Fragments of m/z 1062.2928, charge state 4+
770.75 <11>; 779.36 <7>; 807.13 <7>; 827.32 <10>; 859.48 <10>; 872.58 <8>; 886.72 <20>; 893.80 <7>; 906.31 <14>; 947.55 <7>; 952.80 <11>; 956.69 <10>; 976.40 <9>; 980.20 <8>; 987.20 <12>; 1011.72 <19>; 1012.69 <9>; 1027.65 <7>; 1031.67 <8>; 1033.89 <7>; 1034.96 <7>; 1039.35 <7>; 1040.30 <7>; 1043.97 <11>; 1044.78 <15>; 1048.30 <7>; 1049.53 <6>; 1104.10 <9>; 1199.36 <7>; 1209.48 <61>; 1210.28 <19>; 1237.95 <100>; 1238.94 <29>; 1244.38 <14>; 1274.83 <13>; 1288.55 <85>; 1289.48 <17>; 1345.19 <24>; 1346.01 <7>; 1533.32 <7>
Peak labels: 1209.48 y23++, 1237.95 y24++, 1288.55 y25++, 1345.19 y26++, 1533.32 y29++, 779.36 b14++, 886.72 b16++, 859.48 y16++ or y25+++, 1011.72 b9+ or b19-H2O++
Best candidate: RAVEQAELNGLNDFLTGPNAIAFSTEDVVAPAKVLN[+0.9840]DFAK, 0.55; alternatively RAVEQAELNGLNDFLTGPN[+0.9840]AIAFSTEDVVAPAKVLNDFAK, 0.10; alternatively RAVEQAELN[+0.9840]GLNDFLTGPNAIAFSTEDVVAPAKVLNDFAK, 0.05
Too few site-determining ions to place the modification firmly.
Precursor neutral mass: 4245.142 Da

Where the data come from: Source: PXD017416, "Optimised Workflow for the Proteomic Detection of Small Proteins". In terms of species, the sample is from Bacillus subtilis subsp. subtilis str. 168. Conditions of this sample: strain: 168 trp+; material: cells (intracellular proteins); extract: Arg-C digest; method: LTQ Orbitrap Elite, CID. Fragmentation type: CID. Fragment tolerance: 0.5 m/z.